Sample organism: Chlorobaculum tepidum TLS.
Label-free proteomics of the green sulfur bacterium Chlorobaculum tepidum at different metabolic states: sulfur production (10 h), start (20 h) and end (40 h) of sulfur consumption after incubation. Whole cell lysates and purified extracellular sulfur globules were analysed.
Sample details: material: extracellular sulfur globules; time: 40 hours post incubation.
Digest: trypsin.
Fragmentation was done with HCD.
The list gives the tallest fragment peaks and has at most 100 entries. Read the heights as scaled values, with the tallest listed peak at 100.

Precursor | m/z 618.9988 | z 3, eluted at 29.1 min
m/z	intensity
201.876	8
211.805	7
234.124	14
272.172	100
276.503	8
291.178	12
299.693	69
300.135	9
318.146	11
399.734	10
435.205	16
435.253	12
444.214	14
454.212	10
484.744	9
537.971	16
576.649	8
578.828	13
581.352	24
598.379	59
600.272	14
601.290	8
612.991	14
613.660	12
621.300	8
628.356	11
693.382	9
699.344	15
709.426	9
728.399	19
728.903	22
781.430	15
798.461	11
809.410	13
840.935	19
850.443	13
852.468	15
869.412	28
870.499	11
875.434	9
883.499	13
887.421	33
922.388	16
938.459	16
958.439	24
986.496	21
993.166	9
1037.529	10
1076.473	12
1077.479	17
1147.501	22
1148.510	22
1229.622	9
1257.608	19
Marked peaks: 299.693 [y_5 2+], 598.379 [y_5], 887.421 [b_9], 869.412 [b_9-H2O], 581.352 [y_5-NH3], 728.903 [y_14 2+ isotope], 986.496 [b_10], 840.935 [b_17 2+], 728.399 [y_14 2+], 1257.608 [b_13], 537.971 [y_15 3+], 435.205 [b_9-H2O 2+], 699.344 [b_7], 781.430 [y_7-NH3], 852.468 [y_8-NH3], 600.272 [b_6], 444.214 [b_9 2+], 612.991 [precursor-H2O 3+], 578.828 [y_11 2+], 435.253 [y_8 2+], 291.178 [y_5-NH3 2+], 798.461 [y_7], 628.356 [y_12 2+], 399.734 [y_7 2+], 454.212 [b_5-NH3], 484.744 [b_10-H2O 2+]
Putative peptide: AGDRAEVTSVAAEPAVRR (probable)
Modifications: none | Calculated monoisotopic mass: 1853.9708 Da | Bonds covered: 9 of 17 | Source protein: Ferrous iron transport protein A (feoA-2, Q8KGB1) | Neutral mass: 1853.975 Da | Stretches of unproven order: A1-D3, A5-E6, T8-S9, A12-E13, P14-R17